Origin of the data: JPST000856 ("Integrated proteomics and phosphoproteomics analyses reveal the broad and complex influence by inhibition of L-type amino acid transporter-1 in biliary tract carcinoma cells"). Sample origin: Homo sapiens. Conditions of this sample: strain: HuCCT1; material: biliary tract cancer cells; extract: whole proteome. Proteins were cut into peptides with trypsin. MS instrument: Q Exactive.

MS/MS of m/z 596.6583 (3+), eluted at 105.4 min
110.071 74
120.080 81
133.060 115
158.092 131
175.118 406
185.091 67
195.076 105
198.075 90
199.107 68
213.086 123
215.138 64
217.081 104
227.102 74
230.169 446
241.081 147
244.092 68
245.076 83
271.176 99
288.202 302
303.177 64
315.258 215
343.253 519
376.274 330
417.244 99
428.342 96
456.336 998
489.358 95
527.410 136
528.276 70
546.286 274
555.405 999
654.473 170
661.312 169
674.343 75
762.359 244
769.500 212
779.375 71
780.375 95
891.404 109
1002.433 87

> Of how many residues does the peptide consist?
13 residues.

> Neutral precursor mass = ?
Multiplying (m/z − 1.00728) by 3 gives a neutral mass of 1786.953 Da.

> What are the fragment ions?
158.092: y1-NH3, 175.118: y1, 217.081: TD internal, 230.169: tag ion, 244.092: DQ internal, 245.076: DE internal, 271.176: y2-NH3, 288.202: y2, 315.258: a1, 343.253: b1, 417.244: y3, 428.342: a2, 456.336: b2, 527.410: a3, 528.276: y4-H2O, 546.286: y4, 555.405: b3, 654.473: b4, 661.312: y5, 762.359: y6, 769.500: b5, 891.404: y7, 1002.433: y8-NH3

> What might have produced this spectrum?
(tmt)-LLVVDQETDEELR 0.99